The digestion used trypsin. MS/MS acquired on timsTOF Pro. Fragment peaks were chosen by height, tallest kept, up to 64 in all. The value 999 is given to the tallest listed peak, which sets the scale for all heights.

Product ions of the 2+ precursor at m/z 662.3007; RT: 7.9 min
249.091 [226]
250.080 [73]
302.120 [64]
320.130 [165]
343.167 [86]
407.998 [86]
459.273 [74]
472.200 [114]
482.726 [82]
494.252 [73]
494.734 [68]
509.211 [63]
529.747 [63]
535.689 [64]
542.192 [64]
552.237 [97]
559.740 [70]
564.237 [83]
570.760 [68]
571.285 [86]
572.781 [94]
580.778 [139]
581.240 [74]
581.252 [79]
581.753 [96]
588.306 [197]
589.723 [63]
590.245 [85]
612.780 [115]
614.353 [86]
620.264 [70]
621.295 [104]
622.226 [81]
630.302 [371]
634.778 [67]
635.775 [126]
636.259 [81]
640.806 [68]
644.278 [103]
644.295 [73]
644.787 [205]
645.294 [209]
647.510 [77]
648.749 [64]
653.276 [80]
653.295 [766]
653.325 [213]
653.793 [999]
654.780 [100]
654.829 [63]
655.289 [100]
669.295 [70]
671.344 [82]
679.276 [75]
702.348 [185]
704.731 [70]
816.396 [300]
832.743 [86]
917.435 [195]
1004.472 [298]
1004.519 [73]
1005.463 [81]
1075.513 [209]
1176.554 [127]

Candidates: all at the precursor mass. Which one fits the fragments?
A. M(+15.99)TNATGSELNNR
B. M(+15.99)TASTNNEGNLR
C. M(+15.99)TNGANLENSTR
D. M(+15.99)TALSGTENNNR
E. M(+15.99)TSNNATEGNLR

B, which is M(+15.99)TASTNNEGNLR. Tally of matched b and y ions: 4 for A, 10 for B, 3 for C, 5 for D and 5 for E.

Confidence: secure, 99%
What each peak is: 249.091 b(2) | 302.120 b(3)-H2O | 320.130 b(3) | 343.167 y(6)-NH3++ | 459.273 y(4) | 529.747 y(10)-NH3++ | 571.285 y(5)-NH3 | 588.306 y(5) | 630.302 p-CH4SO++ | 653.295 p-H2O++ | 653.793 p-NH3++ | 702.348 y(6) | 816.396 y(7) | 917.435 y(8) | 1004.472 y(9) | 1075.513 y(10) | 1176.554 y(11)